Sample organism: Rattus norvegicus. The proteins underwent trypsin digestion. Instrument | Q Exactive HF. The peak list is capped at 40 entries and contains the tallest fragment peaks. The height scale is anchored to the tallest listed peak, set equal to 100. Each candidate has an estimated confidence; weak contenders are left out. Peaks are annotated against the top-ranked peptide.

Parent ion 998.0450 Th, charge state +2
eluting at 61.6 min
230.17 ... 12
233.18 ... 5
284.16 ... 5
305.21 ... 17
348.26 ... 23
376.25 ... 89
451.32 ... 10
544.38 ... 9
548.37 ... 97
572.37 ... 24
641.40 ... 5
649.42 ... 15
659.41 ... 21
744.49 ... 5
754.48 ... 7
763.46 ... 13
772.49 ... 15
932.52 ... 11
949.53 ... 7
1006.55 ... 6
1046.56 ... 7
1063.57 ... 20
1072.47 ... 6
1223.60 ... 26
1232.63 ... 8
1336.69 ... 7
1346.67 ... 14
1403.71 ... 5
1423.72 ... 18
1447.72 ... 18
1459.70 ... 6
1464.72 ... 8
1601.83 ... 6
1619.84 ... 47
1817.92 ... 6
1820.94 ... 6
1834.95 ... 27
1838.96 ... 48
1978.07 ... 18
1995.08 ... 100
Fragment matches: {"284.16": "PVS internal", "305.21": "intact tag", "348.26": "a1+", "376.25": "b1+", "451.32": "y1+", "544.38": "a3+", "548.37": "y2+", "572.37": "b3+", "641.40": "b4-H2O+", "649.42": "y3+", "659.41": "b4+", "744.49": "a5+", "754.48": "b5-H2O+", "763.46": "y4+", "772.49": "b5+", "932.52": "b6+", "949.53": "y6+", "1006.55": "y7+", "1046.56": "b8+", "1063.57": "y8+", "1223.60": "y9+", "1232.63": "b10+", "1336.69": "y10+", "1346.67": "b11+", "1423.72": "y11+", "1447.72": "b12+", "1601.83": "y13-H2O+", "1619.84": "y13+", "1995.08": "p+"}
First choice: [+304.2071]-APVSIC[+57.0215]GGGENTPK[+304.2071] 99%
Monoisotopic mass: 1994.0752 Da | Cleavages seen: 11 of 13 | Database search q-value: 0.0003 | From protein: RING-type E3 ubiquitin transferase (Pja1, A0A8I6AEG5) | Position in protein: 227-240 | Precursor neutral mass: 1994.075 Da